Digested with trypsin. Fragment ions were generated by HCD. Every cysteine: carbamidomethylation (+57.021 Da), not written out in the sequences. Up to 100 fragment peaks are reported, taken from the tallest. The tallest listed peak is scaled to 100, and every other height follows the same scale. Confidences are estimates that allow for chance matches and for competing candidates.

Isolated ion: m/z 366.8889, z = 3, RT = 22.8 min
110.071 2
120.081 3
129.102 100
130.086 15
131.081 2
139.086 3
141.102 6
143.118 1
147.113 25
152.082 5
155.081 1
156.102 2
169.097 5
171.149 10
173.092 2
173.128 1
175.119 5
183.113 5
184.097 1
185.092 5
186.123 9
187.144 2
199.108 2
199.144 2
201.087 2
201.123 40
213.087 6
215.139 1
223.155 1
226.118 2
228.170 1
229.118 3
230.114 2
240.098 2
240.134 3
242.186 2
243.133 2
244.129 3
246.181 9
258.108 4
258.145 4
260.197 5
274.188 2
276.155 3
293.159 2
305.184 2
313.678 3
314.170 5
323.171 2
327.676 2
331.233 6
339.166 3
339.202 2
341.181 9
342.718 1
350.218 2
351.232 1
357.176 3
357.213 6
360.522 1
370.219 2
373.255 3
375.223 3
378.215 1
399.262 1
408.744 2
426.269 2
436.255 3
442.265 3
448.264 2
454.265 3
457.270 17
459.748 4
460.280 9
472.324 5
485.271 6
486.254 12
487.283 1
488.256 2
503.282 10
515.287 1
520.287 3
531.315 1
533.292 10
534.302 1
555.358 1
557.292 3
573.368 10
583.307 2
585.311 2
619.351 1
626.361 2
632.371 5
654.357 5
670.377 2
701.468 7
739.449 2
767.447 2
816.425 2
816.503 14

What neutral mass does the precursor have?
M = (m/z − 1.00728) × 3 = 1097.645 Da.

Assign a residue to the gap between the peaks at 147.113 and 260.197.
The gap equals 113.084 and corresponds to leucine or isoleucine (L/I), which has a residue mass of 113.084.

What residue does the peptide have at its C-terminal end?
Lysine, written K.

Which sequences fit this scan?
{"GKPDKIEALK": 0.99}

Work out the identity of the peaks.
129.102 → y1-H2O+
130.086 → y1-NH3+
147.113 → y1+
169.097 → b2-NH3+
186.123 → b2+
242.186 → y2-H2O+
260.197 → y2+
305.184 → y8+++
314.170 → internal IEA
331.233 → y3+
341.181 → internal KPD
342.718 → y6-NH3++
351.232 → y6++
357.213 → internal DKI
408.744 → y7++
442.265 → y4-H2O+
448.264 → y8-H2O++
454.265 → internal PDKI
457.270 → y8++
460.280 → y4+
486.254 → internal DKIE
583.307 → internal PDKIE